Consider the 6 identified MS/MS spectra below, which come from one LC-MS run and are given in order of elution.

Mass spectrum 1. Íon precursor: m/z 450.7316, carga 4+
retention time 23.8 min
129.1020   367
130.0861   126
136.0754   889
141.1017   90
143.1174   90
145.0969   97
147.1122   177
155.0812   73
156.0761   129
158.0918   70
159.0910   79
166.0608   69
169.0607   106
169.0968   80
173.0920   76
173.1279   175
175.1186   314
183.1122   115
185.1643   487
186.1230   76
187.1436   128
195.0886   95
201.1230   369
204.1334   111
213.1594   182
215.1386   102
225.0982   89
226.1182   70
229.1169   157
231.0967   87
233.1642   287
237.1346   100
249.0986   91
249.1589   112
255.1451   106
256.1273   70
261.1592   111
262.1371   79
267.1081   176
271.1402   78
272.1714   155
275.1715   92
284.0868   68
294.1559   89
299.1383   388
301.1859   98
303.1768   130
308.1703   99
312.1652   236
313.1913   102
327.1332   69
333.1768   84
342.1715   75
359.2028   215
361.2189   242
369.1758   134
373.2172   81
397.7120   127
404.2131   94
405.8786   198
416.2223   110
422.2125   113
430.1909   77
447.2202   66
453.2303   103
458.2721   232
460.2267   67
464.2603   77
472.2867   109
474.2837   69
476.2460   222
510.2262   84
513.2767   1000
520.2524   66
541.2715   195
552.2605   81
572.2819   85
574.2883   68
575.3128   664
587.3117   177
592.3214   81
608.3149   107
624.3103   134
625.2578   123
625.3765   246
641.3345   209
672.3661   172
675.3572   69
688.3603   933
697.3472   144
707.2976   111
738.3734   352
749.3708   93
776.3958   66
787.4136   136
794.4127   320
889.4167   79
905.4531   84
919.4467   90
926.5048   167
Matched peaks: 147.11 -> y1; 204.13 -> y2; 275.17 -> y3; 404.21 -> y4; 541.27 -> y5; 271.14 -> y5^2; 794.41 -> y8; 397.71 -> y8^2; 608.31 -> y12^2; 405.88 -> y12^3; 129.10 -> y1-18; 130.09 -> y1-17; 186.12 -> y2-18; 262.14 -> y5-18^2; 312.17 -> y6-17^2; 776.40 -> y8-18; 905.45 -> y9-17; 453.23 -> y9-17^2; 169.06 -> b2-18; 284.09 -> b3-18; 572.28 -> b12-17^2
Peptide call: EGDIAVHGVQPGVHEAGK (prob. 0.90)
Mods: none
Chemical formula: C77H122N24O26
Theoretical neutral mass: 1798.8962 Da
Bond coverage: 7 of 17
Precursor neutral mass: 1798.897 Da
Order taken from the database: E1-V6, H7-Q10, P11-V13

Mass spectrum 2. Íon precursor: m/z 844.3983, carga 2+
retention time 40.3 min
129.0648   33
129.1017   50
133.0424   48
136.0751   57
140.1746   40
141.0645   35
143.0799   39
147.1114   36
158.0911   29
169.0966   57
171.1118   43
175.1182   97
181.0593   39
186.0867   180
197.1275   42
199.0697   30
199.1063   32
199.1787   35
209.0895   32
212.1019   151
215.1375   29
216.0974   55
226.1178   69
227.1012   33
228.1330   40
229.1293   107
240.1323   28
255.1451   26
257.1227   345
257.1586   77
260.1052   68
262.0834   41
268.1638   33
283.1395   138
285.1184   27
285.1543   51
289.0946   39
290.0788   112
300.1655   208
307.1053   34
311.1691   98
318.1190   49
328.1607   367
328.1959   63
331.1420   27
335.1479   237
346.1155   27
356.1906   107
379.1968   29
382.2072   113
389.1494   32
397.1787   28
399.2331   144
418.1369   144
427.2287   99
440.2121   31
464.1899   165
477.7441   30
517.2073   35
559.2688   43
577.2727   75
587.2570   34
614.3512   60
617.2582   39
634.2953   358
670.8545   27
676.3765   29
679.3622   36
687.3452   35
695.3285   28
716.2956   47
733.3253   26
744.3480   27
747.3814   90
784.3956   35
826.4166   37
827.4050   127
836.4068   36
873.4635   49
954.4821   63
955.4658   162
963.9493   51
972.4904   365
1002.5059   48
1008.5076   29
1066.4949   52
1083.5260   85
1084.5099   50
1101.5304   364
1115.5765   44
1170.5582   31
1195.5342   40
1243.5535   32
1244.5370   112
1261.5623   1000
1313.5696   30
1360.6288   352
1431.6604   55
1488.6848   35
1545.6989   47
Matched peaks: 175.12 -> y1; 335.15 -> y2; 464.19 -> y3; 577.27 -> y4; 634.30 -> y5; 747.38 -> y6; 972.49 -> y8; 1101.53 -> y9; 1261.56 -> y10; 1360.63 -> y11; 1431.66 -> y12; 1488.68 -> y13; 1545.70 -> y14; 143.08 -> b2; 257.12 -> b4; 328.16 -> b5; 427.23 -> b6; 587.26 -> b7; 716.30 -> b8; 158.09 -> y1-17; 318.12 -> y2-17; 559.27 -> y4-18; 826.42 -> y7-18; 827.41 -> y7-17; 954.48 -> y8-18; 955.47 -> y8-17; 477.74 -> y8-18^2; 1083.53 -> y9-18; 1084.51 -> y9-17; 1243.55 -> y10-18; 1244.54 -> y10-17; 229.13 -> a4; 300.17 -> a5; 399.23 -> a6; 129.06 -> int. AG; 171.11 -> int. AV; 186.09 -> int. AGG; 226.12 -> int. QP; 228.13 -> int. GAV; 260.11 -> int. VC(cam); 262.08 -> int. C(cam)E-28; 268.16 -> int. PLG; 285.15 -> int. GGAV; 290.08 -> int. C(cam)E; 331.14 -> int. AVC(cam); 389.15 -> int. VC(cam)E; 418.14 -> int. C(cam)EQ; 517.21 -> int. VC(cam)EQ; 133.04 -> imm C(cam)
Peptide call: AAGGAVC(cam)EQPLGLEC(cam)R (prob. 0.99)
Mods: carbamidomethylation on C7 and carbamidomethylation on C15
Chemical formula: C68H114N22O24S2
Theoretical neutral mass: 1686.7818 Da
Bond coverage: 13 of 15
Precursor neutral mass: 1686.782 Da
Order taken from the database: Q9-P10

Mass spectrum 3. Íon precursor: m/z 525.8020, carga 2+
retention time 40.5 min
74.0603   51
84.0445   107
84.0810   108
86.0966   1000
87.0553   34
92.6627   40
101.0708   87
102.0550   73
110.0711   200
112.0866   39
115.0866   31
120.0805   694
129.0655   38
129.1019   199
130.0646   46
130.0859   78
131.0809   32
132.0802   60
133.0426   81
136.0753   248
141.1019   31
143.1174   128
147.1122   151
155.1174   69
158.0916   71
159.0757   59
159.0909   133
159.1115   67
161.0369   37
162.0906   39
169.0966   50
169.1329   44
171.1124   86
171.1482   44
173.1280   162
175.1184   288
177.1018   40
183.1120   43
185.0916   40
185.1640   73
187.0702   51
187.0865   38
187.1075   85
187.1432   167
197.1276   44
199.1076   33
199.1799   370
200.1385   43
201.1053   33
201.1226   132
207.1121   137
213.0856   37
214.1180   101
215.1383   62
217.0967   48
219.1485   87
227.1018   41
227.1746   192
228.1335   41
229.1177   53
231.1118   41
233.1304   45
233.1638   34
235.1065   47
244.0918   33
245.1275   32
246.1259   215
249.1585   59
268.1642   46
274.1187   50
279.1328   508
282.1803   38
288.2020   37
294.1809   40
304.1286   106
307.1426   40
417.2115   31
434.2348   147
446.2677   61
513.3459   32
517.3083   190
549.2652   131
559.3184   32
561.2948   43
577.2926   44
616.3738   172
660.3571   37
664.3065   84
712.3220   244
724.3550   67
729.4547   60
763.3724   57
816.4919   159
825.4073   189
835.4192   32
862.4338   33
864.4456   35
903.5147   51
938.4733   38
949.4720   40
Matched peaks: 175.12 -> y1; 446.27 -> y4; 517.31 -> y5; 616.37 -> y6; 729.45 -> y7; 816.49 -> y8; 903.51 -> y9; 235.11 -> b2; 158.09 -> y1-17; 217.10 -> b2-18; 304.13 -> b3-18; 417.21 -> b4-18; 207.11 -> a2; 74.06 -> imm T; 86.10 -> imm L/I; 112.09 -> imm R-17; 120.08 -> imm F
Peptide call: FSSLVAATVR (prob. 0.99)
Mods: none
Chemical formula: C47H79N13O14
Theoretical neutral mass: 1049.5869 Da
Bond coverage: 7 of 9
Precursor neutral mass: 1049.589 Da
Order taken from the database: A7-V9

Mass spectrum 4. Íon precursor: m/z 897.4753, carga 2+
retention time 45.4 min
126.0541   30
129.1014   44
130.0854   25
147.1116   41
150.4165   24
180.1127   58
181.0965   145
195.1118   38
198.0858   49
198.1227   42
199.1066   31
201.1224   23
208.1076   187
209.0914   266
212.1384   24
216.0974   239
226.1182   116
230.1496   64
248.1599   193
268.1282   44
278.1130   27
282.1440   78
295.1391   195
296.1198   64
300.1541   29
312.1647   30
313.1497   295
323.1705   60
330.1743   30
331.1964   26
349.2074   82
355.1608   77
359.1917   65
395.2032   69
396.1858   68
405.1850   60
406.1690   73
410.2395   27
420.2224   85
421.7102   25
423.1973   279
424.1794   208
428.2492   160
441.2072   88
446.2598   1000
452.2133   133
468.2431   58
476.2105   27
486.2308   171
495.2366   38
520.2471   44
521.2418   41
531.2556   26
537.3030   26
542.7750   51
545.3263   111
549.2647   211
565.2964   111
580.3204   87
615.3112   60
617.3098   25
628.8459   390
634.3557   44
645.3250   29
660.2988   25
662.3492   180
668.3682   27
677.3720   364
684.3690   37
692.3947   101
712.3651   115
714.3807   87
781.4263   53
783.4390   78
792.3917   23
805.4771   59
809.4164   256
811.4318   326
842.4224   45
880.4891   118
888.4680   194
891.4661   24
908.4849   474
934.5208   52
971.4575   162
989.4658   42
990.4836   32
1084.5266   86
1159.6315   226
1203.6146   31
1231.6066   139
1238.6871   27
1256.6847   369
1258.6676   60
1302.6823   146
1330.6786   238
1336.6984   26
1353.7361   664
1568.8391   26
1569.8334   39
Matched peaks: 147.11 -> y1; 248.16 -> y2; 349.21 -> y3; 446.26 -> y4; 545.33 -> y5; 692.39 -> y6; 805.48 -> y7; 934.52 -> y8; 1159.63 -> y10; 580.32 -> y10^2; 1256.68 -> y11; 628.85 -> y11^2; 1353.74 -> y12; 677.37 -> y12^2; 1568.84 -> y14; 226.12 -> b2; 313.15 -> b3; 441.21 -> b4; 989.47 -> b9; 129.10 -> y1-18; 130.09 -> y1-17; 230.15 -> y2-18; 331.20 -> y3-18; 428.25 -> y4-18; 668.37 -> y12-18^2; 208.11 -> b2-18; 209.09 -> b2-17; 295.14 -> b3-18; 296.12 -> b3-17; 423.20 -> b4-18; 424.18 -> b4-17; 520.25 -> b5-18; 971.46 -> b9-18; 1231.61 -> b11-18; 1330.68 -> b12-18; 198.12 -> a2; 888.47 -> parent-18^2; 181.10 -> int. PT-18; 195.11 -> int. PP; 198.09 -> int. SQ-18; 199.11 -> int. PT; 216.10 -> int. SQ; 282.14 -> int. PTT-18; 300.15 -> int. PTT; 323.17 -> int. QPP; 355.16 -> int. PQE; 420.22 -> int. QPPP; 452.21 -> int. PPQE; 468.24 -> int. PQEI; 549.26 -> int. PPPQE; 565.30 -> int. PPQEI; 615.31 -> int. PQEIF; 662.35 -> int. PPPQEI; 712.37 -> int. PPQEIF; 714.38 -> int. PQEIFV; 1569.83 -> y14 iso1
Peptide call: QPSQPPPQEIFVPTTK (prob. 0.99)
Mods: none
Chemical formula: C82H128N20O25
Theoretical neutral mass: 1792.9359 Da
Bond coverage: 13 of 15
Precursor neutral mass: 1792.936 Da
Order taken from the database: Q1-P2, P7-Q8

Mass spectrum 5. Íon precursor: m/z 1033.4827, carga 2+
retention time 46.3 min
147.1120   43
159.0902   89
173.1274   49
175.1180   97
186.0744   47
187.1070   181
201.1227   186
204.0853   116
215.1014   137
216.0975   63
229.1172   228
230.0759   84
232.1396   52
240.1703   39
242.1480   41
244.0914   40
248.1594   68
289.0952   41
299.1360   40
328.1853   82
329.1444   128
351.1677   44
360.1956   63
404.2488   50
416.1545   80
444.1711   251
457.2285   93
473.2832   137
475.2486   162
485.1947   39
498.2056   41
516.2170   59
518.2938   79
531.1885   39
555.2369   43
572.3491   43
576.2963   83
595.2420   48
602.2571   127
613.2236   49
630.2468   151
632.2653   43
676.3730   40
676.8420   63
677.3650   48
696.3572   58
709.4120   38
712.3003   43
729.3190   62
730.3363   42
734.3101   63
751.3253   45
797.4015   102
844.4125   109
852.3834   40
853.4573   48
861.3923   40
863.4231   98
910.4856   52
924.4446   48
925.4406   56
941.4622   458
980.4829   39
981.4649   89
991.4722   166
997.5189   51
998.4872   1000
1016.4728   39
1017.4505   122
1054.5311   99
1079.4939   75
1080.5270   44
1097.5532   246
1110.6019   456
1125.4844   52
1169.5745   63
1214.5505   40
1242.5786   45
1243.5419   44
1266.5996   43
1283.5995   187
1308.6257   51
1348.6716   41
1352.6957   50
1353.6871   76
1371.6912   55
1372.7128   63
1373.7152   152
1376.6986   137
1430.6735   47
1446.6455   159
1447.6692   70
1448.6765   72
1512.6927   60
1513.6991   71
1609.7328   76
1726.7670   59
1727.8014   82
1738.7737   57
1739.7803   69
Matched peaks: 175.12 -> y1; 232.14 -> y2; 360.20 -> y3; 473.28 -> y4; 572.35 -> y5; 709.41 -> y6; 853.46 -> y8; 1054.53 -> y10; 1169.57 -> y11; 1283.60 -> y12; 1446.65 -> y13; 1609.73 -> y14; 1738.77 -> y15; 229.12 -> b2; 328.19 -> b3; 457.23 -> b4; 475.25 -> y9-18^2; 201.12 -> a2; 1739.78 -> y15 iso1
Peptide call: DIVEYYNDSNGSHVLQGR (prob. 0.99)
Mods: none
Chemical formula: C88H132N26O32
Theoretical neutral mass: 2064.9501 Da
Bond coverage: 14 of 17
Precursor neutral mass: 2064.951 Da
Order taken from the database: D1-I2, S9-N10, G11-S12

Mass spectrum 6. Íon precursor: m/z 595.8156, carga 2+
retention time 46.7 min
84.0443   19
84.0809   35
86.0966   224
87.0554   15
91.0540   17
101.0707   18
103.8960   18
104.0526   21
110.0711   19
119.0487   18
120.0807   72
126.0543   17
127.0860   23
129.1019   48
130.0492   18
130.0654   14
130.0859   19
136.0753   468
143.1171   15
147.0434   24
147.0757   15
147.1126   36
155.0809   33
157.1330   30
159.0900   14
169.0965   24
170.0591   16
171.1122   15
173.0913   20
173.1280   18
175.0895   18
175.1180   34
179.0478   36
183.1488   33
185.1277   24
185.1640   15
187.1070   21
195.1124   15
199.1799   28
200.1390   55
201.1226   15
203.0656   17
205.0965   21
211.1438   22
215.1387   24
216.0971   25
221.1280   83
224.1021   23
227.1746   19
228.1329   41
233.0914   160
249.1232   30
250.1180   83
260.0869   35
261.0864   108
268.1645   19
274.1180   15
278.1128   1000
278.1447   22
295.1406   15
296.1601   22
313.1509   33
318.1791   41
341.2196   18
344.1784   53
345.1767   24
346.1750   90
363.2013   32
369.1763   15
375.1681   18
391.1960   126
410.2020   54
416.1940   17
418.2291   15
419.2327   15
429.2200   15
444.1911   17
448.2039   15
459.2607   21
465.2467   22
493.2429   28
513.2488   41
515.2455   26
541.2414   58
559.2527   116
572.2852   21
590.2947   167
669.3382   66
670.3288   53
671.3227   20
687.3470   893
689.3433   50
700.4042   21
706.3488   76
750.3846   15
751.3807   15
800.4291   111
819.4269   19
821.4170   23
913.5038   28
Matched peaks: 147.11 -> y1; 493.24 -> y4; 590.29 -> y5; 687.35 -> y6; 344.18 -> y6^2; 800.43 -> y7; 278.11 -> b2; 391.20 -> b3; 129.10 -> y1-18; 130.09 -> y1-17; 375.17 -> y3-17; 572.29 -> y5-18; 669.34 -> y6-18; 261.09 -> b2-17; 250.12 -> a2; 363.20 -> a3; 183.15 -> int. LP-28; 195.11 -> int. PP; 199.18 -> int. IL-28; 200.14 -> int. NI-28; 211.14 -> int. LP; 216.10 -> int. TN; 227.17 -> int. IL; 228.13 -> int. NI; 295.14 -> int. PTN-18; 296.16 -> int. PPT; 313.15 -> int. PTN; 341.22 -> int. NIL; 410.20 -> int. PPTN; 444.19 -> int. PTNM; 541.24 -> int. PPTNM; 84.08 -> imm K-17; 86.10 -> imm L/I; 87.06 -> imm N; 104.05 -> imm M; 136.08 -> imm Y
Peptide call: YNILPPTNMK (prob. 0.99)
Mods: none
Chemical formula: C54H87N13O15S
Theoretical neutral mass: 1189.6165 Da
Bond coverage: 6 of 9
Precursor neutral mass: 1189.617 Da
Order taken from the database: Y1-N2, T7-M9

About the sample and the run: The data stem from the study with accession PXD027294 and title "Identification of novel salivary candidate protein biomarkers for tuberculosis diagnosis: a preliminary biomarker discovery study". Sampled organism(s): Homo sapiens. Experimental condition: material: saliva. The peptides result from digestion with trypsin. Peptides were fragmented with HCD and the spectra were recorded on Q Exactive.